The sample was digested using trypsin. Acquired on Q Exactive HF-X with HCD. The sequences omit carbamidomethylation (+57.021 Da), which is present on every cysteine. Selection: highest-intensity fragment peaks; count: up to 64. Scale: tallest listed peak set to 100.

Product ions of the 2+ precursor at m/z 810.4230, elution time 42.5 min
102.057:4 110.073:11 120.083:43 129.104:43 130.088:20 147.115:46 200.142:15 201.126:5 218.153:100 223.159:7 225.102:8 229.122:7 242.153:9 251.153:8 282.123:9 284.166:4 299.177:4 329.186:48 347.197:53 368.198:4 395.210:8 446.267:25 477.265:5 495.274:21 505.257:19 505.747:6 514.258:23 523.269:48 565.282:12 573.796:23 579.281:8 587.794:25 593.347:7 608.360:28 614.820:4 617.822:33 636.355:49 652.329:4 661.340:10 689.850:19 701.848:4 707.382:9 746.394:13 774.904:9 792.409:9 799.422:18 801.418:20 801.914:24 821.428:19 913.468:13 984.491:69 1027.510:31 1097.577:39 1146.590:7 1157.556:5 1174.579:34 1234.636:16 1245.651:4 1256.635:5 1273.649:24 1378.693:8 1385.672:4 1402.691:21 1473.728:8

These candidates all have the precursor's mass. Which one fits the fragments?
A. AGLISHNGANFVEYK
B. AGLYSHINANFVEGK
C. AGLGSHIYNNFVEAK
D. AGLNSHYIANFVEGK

Answer C: AGLGSHIYNNFVEAK. Matched b and y ions: 8 for A, 7 for B, 28 for C and 7 for D.

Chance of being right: 99%
Ion assignments:
imm(E) 102.057
imm(H) 110.073
imm(F) 120.083
y1-H2O 129.104
y1-NH3 130.088
y1 147.115
y2-H2O 200.142
y2-NH3 201.126
y2 218.153
int(HI-CO) 223.159
int(SH) 225.102
int(VE) 229.122
b3 242.153
int(HI) 251.153
int(GSH) 282.123
b4 299.177
y3-H2O 329.186
y3 347.197
b5-H2O 368.198
int(LGSH) 395.210
y4 446.267
a6 495.274
b6-H2O 505.257
b10-NH3^2 505.747
b10^2 514.258
b6 523.269
b11-NH3^2 579.281
b11^2 587.794
a7 608.360
y10^2 617.822
b7 636.355
y11-H2O^2 652.329
y11^2 661.340
y12^2 689.850
b13^2 701.848
y6 707.382
y13^2 746.394
y14^2 774.904
b8 799.422
precursor-H2O^2 801.418
precursor-NH3^2 801.914
y7 821.428
b9 913.468
y8 984.491
b10 1027.510
y9 1097.577
a11 1146.590
b11-NH3 1157.556
b11 1174.579
y10 1234.636
a12 1245.651
b12 1273.649
y12 1378.693
b13-NH3 1385.672
b13 1402.691
b14 1473.728